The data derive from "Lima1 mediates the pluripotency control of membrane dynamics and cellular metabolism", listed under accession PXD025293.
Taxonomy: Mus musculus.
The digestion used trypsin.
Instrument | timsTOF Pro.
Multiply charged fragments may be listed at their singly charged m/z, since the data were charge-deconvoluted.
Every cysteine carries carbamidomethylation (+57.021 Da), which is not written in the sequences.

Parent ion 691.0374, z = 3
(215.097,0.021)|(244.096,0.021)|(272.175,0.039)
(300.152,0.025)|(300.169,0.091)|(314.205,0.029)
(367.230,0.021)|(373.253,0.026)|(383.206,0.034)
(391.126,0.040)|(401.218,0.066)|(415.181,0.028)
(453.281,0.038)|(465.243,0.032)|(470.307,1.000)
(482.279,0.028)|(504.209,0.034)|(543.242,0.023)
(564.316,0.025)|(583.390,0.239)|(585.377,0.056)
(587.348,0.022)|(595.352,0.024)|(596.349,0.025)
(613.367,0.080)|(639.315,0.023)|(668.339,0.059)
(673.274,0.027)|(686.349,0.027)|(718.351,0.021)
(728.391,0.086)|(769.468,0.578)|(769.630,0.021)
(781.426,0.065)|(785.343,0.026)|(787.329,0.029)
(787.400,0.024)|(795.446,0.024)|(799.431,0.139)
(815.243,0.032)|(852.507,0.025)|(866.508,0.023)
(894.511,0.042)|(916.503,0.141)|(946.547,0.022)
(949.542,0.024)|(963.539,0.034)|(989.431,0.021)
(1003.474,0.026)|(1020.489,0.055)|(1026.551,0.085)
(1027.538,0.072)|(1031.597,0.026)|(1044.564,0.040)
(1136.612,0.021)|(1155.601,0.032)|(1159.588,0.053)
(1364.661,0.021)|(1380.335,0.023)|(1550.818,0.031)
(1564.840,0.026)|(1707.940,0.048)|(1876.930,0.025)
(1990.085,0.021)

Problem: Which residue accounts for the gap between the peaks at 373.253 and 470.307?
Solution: The difference is 97.054, which corresponds to proline (P), residue mass 97.053.

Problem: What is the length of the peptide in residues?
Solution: 17 residues in total.

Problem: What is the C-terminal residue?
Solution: It is arginine (R).

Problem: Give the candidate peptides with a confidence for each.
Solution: LWTVLDAIDQM(ox)WLPVVR, 99%

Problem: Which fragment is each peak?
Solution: 272.175 a2, 300.152 LDA internal, 300.169 b2, 314.205 TVL internal, 373.253 y3, 383.206 b3-H2O, 391.126 DQM(ox) internal, 401.218 b3, 415.181 DAID internal, 453.281 y4-NH3, 470.307 y4, 482.279 b4-H2O, 504.209 IDQM(ox) internal, 583.390 y5, 585.377 a5, 595.352 b5-H2O, 613.367 b5, 728.391 b6, 769.468 y6, 781.426 b7-H2O, 799.431 b7, 852.507 y7-CH4SO, 894.511 b8-H2O, 916.503 y7, 1027.538 b9, 1044.564 y8, 1155.601 b10, 1159.588 y9, 1707.940 y15-CH4SO

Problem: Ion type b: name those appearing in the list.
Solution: b2, b3, b5, b6, b7, b9 and b10.

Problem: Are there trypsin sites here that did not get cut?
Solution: Count: 0.

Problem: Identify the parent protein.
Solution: Phosphoglycerate mutase 1 (Pgam1, Q9DBJ1), residues 67 to 83.